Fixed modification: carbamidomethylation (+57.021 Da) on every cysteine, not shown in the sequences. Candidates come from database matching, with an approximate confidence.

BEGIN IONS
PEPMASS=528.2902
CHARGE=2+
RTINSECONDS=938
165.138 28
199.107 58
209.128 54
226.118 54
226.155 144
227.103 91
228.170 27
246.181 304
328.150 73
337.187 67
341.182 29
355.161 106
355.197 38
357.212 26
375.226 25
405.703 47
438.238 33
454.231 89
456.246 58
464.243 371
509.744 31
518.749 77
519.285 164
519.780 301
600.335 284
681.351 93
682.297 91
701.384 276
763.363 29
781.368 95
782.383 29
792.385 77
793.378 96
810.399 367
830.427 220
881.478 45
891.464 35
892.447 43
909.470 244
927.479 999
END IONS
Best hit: KPETPQEVK
Estimated probability: 99%
Other candidates: none close
Molecular formula: C46H78N12O16
Calculated mass: 1054.5659 Da
Bond coverage: 7 of 8
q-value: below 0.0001
Protein's organism: Aquifex aeolicus
Stretches of unproven order: P5-Q6
Labelled peaks: 927.479 -> y8; 464.243 -> y8²⁺; 810.399 -> b7; 246.181 -> y2; 519.780 -> precursor-NH3²⁺; 600.335 -> y5; 701.384 -> y6; 909.470 -> b8; 830.427 -> y7; 519.285 -> precursor-H2O²⁺; 226.155 -> b2; 355.161 -> int(PQE); 793.378 -> b7-NH3; 681.351 -> b6; 227.103 -> int(PE); 454.231 -> int(PQEV); 792.385 -> b7-H2O; 328.150 -> int(PET); 337.187 -> b3-H2O; 199.107 -> int(TP); 456.246 -> b4; 226.118 -> int(PQ); 209.128 -> b2-NH3; 405.703 -> b7²⁺; 881.478 -> a8; 892.447 -> b8-NH3; 355.197 -> b3; 891.464 -> b8-H2O; 438.238 -> b4-H2O; 341.182 -> b6²⁺; 228.170 -> y2-H2O; 357.212 -> y3-H2O; 375.226 -> y3

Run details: Organism: Aquifex aeolicus. Conditions of this sample: strain: VF5; material: cells; medium: SME mineral medium with thiosulfate under H2/CO2; time: late exponential phase; extract: total protein extract (5% SDS), S-Trap digestion. The proteins underwent trypsin digestion. Note that the data were acquired on Q Exactive with HCD fragmentation.